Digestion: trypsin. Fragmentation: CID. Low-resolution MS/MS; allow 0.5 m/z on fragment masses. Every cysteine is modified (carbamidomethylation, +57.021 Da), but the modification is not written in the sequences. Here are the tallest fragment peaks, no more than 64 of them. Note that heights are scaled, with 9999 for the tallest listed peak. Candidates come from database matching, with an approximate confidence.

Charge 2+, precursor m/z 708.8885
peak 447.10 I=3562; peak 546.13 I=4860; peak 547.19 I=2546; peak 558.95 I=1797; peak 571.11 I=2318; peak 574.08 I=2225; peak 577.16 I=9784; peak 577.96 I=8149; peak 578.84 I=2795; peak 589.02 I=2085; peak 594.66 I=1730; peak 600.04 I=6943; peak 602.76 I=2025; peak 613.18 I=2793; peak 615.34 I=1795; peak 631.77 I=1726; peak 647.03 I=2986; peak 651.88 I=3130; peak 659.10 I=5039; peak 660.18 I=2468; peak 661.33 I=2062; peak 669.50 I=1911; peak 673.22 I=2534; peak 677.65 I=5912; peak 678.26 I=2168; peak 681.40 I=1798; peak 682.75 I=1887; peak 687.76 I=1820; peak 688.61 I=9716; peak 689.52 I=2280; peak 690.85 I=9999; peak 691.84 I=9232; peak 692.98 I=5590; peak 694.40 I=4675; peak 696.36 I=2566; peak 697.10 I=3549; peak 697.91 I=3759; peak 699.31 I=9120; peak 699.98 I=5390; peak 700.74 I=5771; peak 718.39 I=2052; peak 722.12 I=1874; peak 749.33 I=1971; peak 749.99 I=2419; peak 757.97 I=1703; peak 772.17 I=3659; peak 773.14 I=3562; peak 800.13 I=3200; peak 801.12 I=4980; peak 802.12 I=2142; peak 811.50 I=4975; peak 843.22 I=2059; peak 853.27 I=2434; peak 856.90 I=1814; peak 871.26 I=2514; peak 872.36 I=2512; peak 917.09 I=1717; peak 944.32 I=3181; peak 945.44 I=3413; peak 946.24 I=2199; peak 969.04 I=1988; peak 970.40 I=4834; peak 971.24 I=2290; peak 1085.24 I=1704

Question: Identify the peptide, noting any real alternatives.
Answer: GGSTAVTAILVDGQK
Confidence: 0.99
Also possible: none in contention

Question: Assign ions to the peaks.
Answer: {"447.10": "y4", "546.13": "y5", "659.10": "y6", "772.17": "y7", "843.22": "y8", "944.32": "y9", "651.88": "y13++", "574.08": "b7", "871.26": "b10", "970.40": "b11", "853.27": "b10-H2O", "699.98": "precursor-H2O++", "660.18": "y6 isotope", "971.24": "b11 isotope"}

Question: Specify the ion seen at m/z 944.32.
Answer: Ion: y9. m/z: 944.32. Corresponds to the last 9 residues (TAILVDGQK), charge 1+.